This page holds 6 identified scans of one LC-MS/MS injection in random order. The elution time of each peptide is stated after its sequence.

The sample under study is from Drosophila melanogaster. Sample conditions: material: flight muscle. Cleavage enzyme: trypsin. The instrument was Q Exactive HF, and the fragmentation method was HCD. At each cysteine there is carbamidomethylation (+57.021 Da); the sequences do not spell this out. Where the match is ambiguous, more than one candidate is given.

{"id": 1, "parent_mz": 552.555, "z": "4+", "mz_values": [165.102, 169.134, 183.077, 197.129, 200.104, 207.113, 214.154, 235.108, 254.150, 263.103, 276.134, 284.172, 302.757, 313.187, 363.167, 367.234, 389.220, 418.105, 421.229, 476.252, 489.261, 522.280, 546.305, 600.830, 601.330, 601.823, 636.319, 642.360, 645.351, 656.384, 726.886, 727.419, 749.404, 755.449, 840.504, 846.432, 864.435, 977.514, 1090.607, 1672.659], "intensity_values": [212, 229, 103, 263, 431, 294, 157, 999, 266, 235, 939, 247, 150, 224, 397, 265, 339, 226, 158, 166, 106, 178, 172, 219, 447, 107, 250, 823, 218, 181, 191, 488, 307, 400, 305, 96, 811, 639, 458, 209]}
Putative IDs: {"FQIPVGIYAQLIDLNTHHK": "99%"}
Fragment matches: 169.134: int PV-28, 197.129: int PV, 200.104: int AQ, 207.113: int YA-28, 235.108: int YA, 254.150: int PVG, 276.134: b2, 284.172: y2, 313.187: int AQL, 363.167: int YAQ, 367.234: int IPVG, 389.220: b3, 421.229: y3, 476.252: int IYAQ, 489.261: y8^2, 522.280: y4, 600.830: y10-18^2, 601.330: y10-17^2, 636.319: y5, 642.360: b6, 645.351: y11^2, 726.886: y12^2, 749.404: y6, 755.449: b7, 846.432: y7-18, 864.435: y7, 977.514: y8, 1090.607: y9
Eluted at 71.9 min

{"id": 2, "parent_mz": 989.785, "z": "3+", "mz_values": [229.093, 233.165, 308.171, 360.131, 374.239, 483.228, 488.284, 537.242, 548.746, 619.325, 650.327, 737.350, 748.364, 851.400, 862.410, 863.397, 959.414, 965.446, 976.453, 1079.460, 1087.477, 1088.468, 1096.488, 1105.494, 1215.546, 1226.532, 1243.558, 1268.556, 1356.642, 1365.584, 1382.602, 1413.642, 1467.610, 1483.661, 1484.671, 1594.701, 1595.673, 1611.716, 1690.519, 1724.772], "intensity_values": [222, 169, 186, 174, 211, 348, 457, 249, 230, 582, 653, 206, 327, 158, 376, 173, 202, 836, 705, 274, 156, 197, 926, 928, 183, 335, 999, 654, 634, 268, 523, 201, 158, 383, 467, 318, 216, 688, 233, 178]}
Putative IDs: {"GHLDNISNNMFIGATNYENNEMNNIK": "99%"}
Fragment matches: 229.093: int NN, 308.171: b3, 360.131: int NNM, 374.239: y3, 483.228: b9^2, 488.284: y4, 537.242: b5, 548.746: b10^2, 619.325: y5, 650.327: b6, 737.350: b7, 748.364: y6, 851.400: b8, 862.410: y7, 959.414: y8-17, 965.446: b9, 976.453: y8, 1079.460: b10-17, 1087.477: y9-18, 1088.468: y9-17, 1096.488: b10, 1105.494: y9, 1226.532: b11-17, 1243.558: b11, 1268.556: y10, 1356.642: b12, 1365.584: y11-17, 1382.602: y11, 1413.642: b13, 1483.661: y12, 1484.671: y12 iso1, 1594.701: y14-17, 1611.716: y14, 1724.772: y15
Eluted at 62.0 min

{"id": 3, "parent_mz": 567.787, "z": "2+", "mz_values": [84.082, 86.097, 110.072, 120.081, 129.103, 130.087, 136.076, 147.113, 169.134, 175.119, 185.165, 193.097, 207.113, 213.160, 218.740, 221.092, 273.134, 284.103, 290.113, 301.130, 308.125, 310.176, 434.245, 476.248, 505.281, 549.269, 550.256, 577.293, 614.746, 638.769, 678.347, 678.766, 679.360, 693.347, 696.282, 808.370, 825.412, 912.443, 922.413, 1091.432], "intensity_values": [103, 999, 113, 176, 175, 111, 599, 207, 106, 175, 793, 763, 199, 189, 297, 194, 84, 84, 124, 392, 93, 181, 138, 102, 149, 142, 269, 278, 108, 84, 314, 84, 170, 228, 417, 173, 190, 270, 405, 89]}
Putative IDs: {"VLNDGMAGMVK": "99%"}
Fragment matches: 84.082: immonium K-17, 86.097: immonium L/I, 129.103: y1-18, 130.087: y1-17, 147.113: y1, 185.165: a2, 213.160: b2, 310.176: b3-17, 434.245: y4, 505.281: y5, 693.347: y7, 808.370: y8, 922.413: y9
Likely also present: GYSFTTTAER [z=2] - 175.119: y1, 221.092: b2, 308.125: b3, 476.248: y4, 577.293: y5, 678.347: y6, 825.412: y7, 912.443: y8
Eluted at 45.1 min

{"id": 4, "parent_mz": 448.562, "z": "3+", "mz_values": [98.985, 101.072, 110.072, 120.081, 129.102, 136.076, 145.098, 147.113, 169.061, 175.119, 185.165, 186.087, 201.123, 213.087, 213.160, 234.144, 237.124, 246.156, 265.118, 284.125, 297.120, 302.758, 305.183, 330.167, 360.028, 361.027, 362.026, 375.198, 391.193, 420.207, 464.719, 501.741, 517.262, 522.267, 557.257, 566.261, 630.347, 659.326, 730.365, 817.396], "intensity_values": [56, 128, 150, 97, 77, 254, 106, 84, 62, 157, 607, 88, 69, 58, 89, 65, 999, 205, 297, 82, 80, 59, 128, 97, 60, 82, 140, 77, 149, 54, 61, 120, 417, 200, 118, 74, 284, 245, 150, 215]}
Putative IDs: {"LVEGQSAHFEAR": "99%"}
Fragment matches: 101.072: immonium Q, 110.072: immonium H, 120.081: immonium F, 175.119: y1, 185.165: a2, 186.087: int GQ, 213.160: b2, 246.156: y2, 330.167: y5^2, 375.198: y3, 464.719: y8-17^2, 501.741: y9^2, 522.267: y4, 557.257: y10-18^2, 566.261: y10^2, 659.326: y5, 730.365: y6, 817.396: y7
Eluted at 34.9 min

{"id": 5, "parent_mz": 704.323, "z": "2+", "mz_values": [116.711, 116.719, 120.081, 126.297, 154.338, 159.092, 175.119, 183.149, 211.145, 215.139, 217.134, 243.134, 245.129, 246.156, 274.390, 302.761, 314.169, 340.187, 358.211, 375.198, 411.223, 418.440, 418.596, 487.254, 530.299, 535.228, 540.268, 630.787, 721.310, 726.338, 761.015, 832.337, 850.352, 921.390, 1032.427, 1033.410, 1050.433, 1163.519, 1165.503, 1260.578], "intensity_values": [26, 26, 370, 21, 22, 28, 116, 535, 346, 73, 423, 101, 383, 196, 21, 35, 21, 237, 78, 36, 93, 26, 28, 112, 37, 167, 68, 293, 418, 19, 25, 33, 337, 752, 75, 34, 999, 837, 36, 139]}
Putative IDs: {"FPLEAEWCEAR": "99%"}
Fragment matches: 120.081: immonium F, 159.092: immonium W, 175.119: y1, 183.149: int PL-28, 211.145: int PL, 215.139: int LE-28, 217.134: a2, 243.134: int LE, 245.129: b2, 246.156: y2, 314.169: int LEA, 340.187: int PLE, 358.211: b3, 375.198: y3, 411.223: int PLEA, 487.254: b4, 535.228: y4, 540.268: int PLEAE, 630.787: y10^2, 721.310: y5, 832.337: y6-18, 850.352: y6, 921.390: y7, 1032.427: y8-18, 1033.410: y8-17, 1050.433: y8, 1163.519: y9, 1260.578: y10
Eluted at 57.9 min

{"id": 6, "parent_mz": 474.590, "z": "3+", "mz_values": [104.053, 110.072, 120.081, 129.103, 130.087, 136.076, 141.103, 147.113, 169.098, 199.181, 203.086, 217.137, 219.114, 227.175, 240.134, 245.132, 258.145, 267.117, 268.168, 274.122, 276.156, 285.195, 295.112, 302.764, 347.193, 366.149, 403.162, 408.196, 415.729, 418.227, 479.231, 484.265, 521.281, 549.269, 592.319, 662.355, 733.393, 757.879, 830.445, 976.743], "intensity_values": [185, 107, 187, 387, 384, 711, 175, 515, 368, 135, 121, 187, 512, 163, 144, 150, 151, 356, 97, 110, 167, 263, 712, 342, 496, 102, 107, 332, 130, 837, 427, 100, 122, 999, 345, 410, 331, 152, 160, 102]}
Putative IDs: {"YMILAPAIMAAEK": "99%"}
Fragment matches: 104.053: immonium M, 129.103: y1-18, 130.087: y1-17, 136.076: immonium Y, 141.103: int AP-28, 147.113: y1, 169.098: int AP, 199.181: int IL-28, 203.086: int MA, 217.137: int MI-28, 227.175: int IL, 240.134: int APA, 245.132: int MI, 258.145: y2-18, 267.117: a2, 274.122: int MAA, 276.156: y2, 295.112: b2, 347.193: y3, 403.162: int MAAE, 408.196: b3, 415.729: y8^2, 418.227: y4, 521.281: b4, 549.269: y5, 592.319: b5, 662.355: y6, 733.393: y7, 830.445: y8
Eluted at 64.4 min